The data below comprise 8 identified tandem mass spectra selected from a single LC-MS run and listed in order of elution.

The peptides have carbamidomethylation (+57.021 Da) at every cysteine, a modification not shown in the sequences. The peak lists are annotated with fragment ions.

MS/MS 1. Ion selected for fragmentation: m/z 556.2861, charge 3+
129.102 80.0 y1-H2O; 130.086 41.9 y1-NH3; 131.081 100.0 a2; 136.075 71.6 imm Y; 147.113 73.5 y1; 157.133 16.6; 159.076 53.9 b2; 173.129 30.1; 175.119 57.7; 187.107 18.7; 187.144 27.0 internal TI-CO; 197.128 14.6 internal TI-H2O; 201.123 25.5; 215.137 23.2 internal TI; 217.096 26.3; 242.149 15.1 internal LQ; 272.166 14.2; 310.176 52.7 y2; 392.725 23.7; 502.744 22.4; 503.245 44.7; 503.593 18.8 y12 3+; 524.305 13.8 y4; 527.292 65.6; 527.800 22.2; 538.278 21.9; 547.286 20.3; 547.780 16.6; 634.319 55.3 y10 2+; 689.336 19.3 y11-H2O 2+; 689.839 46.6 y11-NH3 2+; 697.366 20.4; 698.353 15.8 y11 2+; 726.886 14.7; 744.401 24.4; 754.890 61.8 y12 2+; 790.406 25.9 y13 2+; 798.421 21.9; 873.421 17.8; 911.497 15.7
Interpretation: SALQHEKEGYTIYK (confidence 99%)
Modifications: none
Matched intensity: 60%
Order not shown by the fragments: H5-Y10, T11-I12

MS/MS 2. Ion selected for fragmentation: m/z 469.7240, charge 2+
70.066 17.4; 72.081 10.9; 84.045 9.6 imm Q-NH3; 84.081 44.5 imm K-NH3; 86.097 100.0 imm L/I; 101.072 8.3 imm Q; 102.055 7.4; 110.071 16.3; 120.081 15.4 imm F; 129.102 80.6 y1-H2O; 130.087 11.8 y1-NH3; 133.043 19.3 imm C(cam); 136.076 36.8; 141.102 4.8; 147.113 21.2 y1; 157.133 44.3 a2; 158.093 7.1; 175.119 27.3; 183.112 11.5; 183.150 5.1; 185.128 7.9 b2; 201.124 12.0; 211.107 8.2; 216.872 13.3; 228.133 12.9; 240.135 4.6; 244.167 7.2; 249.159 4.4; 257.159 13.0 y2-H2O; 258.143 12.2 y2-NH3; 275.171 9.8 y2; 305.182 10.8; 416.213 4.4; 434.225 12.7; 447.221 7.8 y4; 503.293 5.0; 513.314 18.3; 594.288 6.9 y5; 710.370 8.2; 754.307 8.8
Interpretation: ALCFGDQK (confidence 99%)
Modifications: only the fixed ones
Matched intensity: 60%
Order not shown by the fragments: A1-L2, G5-D6

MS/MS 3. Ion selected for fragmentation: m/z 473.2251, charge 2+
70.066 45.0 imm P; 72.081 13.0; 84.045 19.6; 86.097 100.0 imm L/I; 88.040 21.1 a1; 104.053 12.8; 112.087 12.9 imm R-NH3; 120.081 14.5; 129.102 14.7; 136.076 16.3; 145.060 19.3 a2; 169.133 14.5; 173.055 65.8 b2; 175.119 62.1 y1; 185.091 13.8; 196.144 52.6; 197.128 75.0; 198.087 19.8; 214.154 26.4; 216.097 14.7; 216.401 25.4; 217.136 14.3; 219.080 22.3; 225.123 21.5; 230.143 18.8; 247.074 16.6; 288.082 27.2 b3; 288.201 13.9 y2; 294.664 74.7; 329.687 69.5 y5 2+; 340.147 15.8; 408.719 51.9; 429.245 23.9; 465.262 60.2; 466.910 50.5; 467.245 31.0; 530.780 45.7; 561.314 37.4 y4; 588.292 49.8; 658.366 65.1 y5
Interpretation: DGDPSWIR (confidence 98%)
Modifications: none
Matched intensity: 39%
Order not shown by the fragments: D1-G2, S5-W6

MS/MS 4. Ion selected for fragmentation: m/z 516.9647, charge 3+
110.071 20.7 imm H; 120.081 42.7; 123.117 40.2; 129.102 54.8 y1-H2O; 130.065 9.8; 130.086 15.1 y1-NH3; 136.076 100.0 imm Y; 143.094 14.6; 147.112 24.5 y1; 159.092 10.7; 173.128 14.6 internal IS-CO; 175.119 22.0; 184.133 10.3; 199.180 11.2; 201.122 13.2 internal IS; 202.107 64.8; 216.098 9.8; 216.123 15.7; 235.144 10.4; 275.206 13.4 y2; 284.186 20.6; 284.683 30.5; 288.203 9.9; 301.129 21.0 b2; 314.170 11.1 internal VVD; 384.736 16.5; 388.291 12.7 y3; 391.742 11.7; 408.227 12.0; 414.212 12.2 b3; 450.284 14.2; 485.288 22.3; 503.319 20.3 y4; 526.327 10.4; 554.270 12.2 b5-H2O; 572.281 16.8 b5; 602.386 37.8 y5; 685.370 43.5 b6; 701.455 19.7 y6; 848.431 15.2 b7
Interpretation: YHISALYVVDLKK (confidence 99%)
Modifications: none
Matched intensity: 54%
Order not shown by the fragments: Y1-H2, S4-A5

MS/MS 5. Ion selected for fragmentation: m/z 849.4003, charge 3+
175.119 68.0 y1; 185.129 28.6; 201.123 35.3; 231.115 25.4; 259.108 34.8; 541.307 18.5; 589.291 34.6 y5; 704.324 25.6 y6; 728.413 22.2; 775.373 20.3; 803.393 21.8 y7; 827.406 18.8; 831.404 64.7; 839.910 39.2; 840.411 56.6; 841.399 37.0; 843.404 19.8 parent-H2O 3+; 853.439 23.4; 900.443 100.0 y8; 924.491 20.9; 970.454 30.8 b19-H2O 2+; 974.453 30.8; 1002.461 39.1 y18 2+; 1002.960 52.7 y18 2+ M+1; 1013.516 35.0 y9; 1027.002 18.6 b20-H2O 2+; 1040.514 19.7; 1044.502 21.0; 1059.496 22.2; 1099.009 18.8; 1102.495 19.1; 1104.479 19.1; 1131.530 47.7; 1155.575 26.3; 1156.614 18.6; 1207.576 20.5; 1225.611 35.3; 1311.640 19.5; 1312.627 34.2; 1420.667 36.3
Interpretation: ADVGSIGGTM(+15.99)SHEFQLPVDIGEDR (confidence 90%)
Modifications: oxidation on M10
Matched intensity: 35%
Order not shown by the fragments: A1-I6, G7-Q15, I20-D23

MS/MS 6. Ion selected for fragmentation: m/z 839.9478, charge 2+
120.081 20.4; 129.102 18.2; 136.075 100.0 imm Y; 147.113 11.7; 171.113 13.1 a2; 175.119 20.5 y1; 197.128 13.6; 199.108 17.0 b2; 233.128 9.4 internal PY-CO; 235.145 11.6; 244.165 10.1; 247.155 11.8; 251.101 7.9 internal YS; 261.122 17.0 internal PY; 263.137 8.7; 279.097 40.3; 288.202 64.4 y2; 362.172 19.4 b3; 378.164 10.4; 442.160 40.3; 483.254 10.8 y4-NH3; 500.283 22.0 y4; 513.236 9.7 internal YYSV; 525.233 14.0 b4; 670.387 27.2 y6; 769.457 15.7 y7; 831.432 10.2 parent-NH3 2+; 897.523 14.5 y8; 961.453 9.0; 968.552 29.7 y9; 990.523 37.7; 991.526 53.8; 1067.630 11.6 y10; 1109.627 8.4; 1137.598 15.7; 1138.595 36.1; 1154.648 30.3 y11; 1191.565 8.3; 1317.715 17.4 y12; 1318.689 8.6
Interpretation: TPYYSVAQVGIPDLR (confidence 99%)
Modifications: none
Matched intensity: 56%
Order not shown by the fragments: T1-P2, G10-I11, P12-D13

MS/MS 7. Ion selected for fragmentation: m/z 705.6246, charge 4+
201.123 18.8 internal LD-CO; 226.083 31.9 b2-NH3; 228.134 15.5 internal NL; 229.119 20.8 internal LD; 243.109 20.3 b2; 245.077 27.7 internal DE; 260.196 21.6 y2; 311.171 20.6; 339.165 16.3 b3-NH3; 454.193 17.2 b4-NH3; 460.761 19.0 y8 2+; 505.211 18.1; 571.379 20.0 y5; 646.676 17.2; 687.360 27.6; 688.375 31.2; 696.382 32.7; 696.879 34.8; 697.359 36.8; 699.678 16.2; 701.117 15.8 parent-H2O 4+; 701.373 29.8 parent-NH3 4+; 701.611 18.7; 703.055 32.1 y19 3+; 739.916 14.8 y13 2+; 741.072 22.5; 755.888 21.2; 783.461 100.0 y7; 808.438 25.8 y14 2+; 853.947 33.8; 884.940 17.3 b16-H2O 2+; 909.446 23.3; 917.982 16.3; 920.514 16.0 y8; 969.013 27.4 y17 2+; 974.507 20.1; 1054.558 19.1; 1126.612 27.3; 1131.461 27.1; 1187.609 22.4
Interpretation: QNLDELGIGTYHNIAFIHPDTPIIK (confidence 90%)
Modifications: none
Matched intensity: 51%
Order not shown by the fragments: Q1-N2, L3-L6, G7-I8, G9-Y11, N13-I17, P19-D20, T21-I23, I24-K25

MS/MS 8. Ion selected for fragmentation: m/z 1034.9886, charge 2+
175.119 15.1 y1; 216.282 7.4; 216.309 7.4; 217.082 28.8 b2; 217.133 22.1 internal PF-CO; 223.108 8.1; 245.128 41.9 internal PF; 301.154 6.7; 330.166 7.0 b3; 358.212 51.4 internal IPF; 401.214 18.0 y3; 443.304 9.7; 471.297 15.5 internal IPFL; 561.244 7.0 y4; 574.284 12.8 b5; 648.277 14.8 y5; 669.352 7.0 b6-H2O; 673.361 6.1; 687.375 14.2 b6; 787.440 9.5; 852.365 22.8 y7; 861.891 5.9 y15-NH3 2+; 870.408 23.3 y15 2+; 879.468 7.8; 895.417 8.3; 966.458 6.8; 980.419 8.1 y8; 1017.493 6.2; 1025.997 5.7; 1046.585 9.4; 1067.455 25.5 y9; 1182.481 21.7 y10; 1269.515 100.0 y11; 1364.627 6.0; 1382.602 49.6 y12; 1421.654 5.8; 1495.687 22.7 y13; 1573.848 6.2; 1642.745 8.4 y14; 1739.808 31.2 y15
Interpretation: SEIPFLISDSQGFSCPER (confidence 99%)
Modifications: only the fixed ones
Matched intensity: 83%
Order not shown by the fragments: S1-E2, G12-F13, P16-E17

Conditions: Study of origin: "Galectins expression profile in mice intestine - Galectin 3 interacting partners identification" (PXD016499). Taxonomy: Mus musculus. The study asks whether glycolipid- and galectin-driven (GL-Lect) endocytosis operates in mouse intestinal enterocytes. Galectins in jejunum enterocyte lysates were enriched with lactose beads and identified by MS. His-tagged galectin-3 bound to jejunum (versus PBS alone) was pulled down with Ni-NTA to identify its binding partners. Sample conditions: strain: C57BL/6; material: jejunum enterocytes. Digestion: trypsin. MS2 fragmentation method: HCD.